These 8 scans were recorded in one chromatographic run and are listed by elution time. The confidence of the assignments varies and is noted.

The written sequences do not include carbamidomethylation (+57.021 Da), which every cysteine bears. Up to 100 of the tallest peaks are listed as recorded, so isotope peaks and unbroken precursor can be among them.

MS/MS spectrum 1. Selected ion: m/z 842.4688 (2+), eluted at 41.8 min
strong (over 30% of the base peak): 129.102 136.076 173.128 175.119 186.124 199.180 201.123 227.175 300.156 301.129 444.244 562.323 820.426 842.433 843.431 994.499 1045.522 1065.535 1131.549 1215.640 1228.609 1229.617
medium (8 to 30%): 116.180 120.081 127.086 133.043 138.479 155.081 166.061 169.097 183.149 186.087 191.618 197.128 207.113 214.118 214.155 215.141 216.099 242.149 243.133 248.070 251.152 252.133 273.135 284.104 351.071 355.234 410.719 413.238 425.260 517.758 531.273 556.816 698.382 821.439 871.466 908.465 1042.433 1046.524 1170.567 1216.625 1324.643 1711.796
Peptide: LLLEGISSTHAHHLR
Estimated probability: 99%
Chemical formula: C74H122N24O21; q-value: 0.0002; Source protein: Endophilin-B1 (SH3GLB1, Q9Y371); Residues whose order the peaks leave open: L3-E4, G5-I6, T9-A11, H13-L14
Labelled peaks: 175.119: y1; 425.260: y3; 562.323: y4; 871.466: y7; 1045.522: y9; 1215.640: y11; 227.175: b2; 199.180: a2; 300.156: internal LEG; 413.238: internal LLEG; 1046.524: y9 13C

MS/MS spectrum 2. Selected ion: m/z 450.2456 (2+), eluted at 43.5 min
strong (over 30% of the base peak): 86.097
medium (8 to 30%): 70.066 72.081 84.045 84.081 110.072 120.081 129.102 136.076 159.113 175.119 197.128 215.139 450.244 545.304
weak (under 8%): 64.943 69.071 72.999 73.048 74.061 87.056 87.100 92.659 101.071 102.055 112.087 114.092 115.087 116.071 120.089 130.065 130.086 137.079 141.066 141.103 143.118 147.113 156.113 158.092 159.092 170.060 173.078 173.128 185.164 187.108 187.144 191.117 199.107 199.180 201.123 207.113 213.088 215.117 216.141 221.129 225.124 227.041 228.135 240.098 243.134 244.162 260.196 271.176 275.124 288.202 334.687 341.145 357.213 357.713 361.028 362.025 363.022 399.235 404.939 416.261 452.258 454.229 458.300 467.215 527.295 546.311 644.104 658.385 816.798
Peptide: unassigned

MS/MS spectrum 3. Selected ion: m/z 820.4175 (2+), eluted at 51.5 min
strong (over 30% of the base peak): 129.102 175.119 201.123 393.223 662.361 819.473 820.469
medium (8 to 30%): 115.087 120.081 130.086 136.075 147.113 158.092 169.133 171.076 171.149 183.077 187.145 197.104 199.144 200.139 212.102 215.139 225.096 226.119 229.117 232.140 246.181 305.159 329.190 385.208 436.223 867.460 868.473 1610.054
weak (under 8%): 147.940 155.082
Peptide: no reliable match

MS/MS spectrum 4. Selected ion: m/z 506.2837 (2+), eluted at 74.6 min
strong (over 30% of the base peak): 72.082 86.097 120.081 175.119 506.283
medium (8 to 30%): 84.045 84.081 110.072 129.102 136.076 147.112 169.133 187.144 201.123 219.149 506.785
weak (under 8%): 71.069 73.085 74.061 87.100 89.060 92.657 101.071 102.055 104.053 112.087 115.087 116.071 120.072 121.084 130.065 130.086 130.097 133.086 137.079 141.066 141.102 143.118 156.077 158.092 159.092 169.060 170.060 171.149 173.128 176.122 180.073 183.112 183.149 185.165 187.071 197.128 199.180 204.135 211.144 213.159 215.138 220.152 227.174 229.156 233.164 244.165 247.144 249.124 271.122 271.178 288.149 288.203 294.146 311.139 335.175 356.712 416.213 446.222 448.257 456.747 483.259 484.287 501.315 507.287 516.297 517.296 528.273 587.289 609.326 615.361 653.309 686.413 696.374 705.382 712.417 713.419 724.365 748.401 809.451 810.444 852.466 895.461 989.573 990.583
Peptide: no confident match

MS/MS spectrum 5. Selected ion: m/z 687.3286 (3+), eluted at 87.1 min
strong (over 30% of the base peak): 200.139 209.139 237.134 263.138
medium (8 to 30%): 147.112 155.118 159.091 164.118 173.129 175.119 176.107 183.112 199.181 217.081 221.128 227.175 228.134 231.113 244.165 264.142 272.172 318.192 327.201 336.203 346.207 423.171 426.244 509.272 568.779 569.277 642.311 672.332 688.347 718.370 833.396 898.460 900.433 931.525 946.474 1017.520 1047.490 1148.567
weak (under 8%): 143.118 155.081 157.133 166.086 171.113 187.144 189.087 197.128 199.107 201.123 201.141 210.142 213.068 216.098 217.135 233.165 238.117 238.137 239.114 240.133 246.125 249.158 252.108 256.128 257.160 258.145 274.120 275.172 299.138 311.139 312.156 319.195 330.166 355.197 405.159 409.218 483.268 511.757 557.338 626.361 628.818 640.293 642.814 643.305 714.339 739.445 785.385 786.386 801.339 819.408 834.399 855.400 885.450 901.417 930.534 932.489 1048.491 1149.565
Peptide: no confident match

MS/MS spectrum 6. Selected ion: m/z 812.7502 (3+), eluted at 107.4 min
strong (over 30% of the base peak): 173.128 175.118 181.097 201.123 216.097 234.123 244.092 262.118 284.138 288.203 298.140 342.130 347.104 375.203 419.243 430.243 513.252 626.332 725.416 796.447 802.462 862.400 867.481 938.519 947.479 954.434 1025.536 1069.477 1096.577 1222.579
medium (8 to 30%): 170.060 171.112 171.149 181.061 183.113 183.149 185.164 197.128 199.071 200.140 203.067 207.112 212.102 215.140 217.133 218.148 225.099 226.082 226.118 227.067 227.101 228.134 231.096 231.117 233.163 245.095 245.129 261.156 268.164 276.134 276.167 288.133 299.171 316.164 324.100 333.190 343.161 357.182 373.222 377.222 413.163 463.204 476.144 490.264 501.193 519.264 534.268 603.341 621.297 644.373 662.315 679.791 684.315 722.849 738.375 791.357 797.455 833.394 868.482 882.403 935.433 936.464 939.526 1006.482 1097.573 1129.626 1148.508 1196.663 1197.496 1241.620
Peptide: unidentified
Some peaks fit a peptide that may have been co-isolated: KNFESLSEAFSVASAAAVLSHNR, 3+, precursor 812.42. Ions: 175.118: y1; 513.252: y4; 626.332: y5; 796.447: y7; 867.481: y8; 938.519: y9; 1006.482: b9

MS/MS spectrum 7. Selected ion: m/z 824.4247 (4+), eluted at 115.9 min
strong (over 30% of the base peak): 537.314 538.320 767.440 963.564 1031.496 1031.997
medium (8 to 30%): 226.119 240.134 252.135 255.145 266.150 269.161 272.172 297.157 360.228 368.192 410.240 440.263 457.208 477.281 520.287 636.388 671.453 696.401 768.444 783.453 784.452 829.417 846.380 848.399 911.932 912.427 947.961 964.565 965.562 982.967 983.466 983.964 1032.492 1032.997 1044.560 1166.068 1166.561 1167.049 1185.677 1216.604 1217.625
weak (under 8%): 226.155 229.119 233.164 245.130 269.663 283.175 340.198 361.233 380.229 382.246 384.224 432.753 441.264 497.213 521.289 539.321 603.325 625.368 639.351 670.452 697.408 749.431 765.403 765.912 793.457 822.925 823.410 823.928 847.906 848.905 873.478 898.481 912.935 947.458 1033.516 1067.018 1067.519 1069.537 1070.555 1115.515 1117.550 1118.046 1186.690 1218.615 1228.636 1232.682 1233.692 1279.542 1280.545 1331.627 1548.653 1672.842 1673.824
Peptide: no reliable match

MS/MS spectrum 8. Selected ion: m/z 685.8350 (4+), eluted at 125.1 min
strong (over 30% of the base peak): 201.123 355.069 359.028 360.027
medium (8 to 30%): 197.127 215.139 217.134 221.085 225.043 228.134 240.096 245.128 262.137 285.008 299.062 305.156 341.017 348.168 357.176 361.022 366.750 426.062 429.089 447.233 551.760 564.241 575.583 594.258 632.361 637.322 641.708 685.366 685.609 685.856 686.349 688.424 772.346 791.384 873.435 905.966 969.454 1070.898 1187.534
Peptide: no reliable match

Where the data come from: The sample under study is from Homo sapiens. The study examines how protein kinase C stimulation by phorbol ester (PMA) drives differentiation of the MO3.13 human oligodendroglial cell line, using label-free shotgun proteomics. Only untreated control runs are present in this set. Recorded for this sample: strain: MO3.13 oligodendroglial cell line; material: cells; treatment: untreated control; medium: DMEM high glucose with 10% FBS. The peptides result from digestion with trypsin. How were the spectra acquired? On Q Exactive, using HCD.